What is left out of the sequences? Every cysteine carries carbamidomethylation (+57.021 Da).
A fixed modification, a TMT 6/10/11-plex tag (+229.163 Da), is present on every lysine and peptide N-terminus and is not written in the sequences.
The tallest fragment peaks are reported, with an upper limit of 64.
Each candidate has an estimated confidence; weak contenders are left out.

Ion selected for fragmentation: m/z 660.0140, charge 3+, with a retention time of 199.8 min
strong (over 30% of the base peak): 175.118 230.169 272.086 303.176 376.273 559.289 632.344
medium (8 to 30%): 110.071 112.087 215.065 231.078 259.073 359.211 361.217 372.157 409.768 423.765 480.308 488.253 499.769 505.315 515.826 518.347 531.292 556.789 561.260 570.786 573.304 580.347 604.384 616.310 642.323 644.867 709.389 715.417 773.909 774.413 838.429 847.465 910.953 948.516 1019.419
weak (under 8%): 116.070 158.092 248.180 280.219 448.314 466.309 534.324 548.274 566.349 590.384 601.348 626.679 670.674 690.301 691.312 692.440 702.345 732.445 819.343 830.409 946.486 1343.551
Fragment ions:
ion	m/z
y1 +R	175.118
y2 +Q	303.176
y4 +EE	561.260
y5 +E	690.301
y6 +E	819.343
y8 +AE	1019.419
b3 2+ +KQM	423.765
b4 2+ +L	480.308
b5 2+ +A	515.826
b6 2+ +E	580.347
b7 2+ +E	644.867
b8 2+ +E	709.389
b9 2+ +E	773.909
b10 2+ +E	838.429
y1-NH3	158.092
immonium R-NH3	112.087
cleaved tag	230.169
b9 2+ M+1	774.413
Likeliest peptide: KQMLAEEEEEQR (prob. 0.99)
Mods: only the fixed ones
Calculated mass: 1977.0243 Da
Share of listed intensity explained: 38%
Bond coverage: 9 of 11
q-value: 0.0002
Source protein: Cilia- and flagella-associated protein 45 (CFAP45, A8I9E8)
Order taken from the database: K1-M3

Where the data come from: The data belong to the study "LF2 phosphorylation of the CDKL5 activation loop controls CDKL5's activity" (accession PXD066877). Taxonomy: Chlamydomonas reinhardtii. The sample: method: TMT 6-plex, Q Exactive Plus. Protease: trypsin. Fragmentation = HCD.